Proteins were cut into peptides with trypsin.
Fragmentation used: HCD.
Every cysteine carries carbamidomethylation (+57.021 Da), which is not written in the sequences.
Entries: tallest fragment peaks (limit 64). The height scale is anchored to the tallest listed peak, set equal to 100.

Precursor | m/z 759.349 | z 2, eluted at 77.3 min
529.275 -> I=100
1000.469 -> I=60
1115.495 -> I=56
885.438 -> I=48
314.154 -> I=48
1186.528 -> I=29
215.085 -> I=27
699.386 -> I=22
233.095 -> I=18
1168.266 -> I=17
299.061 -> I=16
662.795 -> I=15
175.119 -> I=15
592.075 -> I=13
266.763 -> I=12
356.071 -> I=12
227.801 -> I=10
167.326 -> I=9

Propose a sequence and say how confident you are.
MTVADN(deam)GEGIPAADR, probability 99%

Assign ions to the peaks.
{"y1": 175.119, "y5": 529.275, "y7": 699.386, "y9": 885.438, "y10": 1000.469, "y11": 1115.495, "y12": 1186.528, "b2": 233.095, "b2-H2O": 215.085, "b3-H2O": 314.154}

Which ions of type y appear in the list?
y1, y5, y7, y9, y10, y11 and y12.

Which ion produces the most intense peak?
The signal at m/z 529.275 is annotated y5: the last 5 residues (PAADR), charge 1+.